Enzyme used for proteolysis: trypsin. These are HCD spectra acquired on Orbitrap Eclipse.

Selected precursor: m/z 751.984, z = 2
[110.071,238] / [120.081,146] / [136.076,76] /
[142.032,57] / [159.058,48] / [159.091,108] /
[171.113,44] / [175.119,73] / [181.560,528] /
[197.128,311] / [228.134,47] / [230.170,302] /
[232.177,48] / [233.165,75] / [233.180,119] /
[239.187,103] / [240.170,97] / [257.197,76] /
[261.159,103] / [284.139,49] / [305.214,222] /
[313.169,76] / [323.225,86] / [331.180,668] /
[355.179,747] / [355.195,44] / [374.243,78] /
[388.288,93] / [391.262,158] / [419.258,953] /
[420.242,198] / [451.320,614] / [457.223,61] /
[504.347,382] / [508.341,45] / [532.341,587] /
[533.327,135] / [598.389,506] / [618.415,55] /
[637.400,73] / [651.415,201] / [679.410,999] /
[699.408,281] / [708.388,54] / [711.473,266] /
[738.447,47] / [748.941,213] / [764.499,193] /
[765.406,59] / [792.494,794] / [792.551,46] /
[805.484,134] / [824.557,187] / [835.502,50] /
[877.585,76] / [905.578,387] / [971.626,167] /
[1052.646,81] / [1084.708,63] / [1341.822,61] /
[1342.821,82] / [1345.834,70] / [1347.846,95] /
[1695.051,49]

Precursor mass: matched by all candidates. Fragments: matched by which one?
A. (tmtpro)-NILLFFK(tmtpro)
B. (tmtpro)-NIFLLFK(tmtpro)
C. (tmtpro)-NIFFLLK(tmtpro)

B
A count of matched b and y ions gives 8 for A, 12 for B and 8 for C.

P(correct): 0.99
Fragment ions:
m/z 451.320: y1
m/z 598.389: y2
m/z 711.473: y3
m/z 824.557: y4
m/z 971.626: y5
m/z 1084.708: y6
m/z 419.258: b1
m/z 532.341: b2
m/z 679.410: b3
m/z 792.494: b4
m/z 905.578: b5
m/z 1052.646: b6
m/z 391.262: a1
m/z 504.347: a2
m/z 651.415: a3
m/z 764.499: a4
m/z 877.585: a5
m/z 233.165: int. IF-CO
m/z 261.159: int. IF
m/z 374.243: int. IFL
m/z 120.081: imm(F)
m/z 305.214: whole tag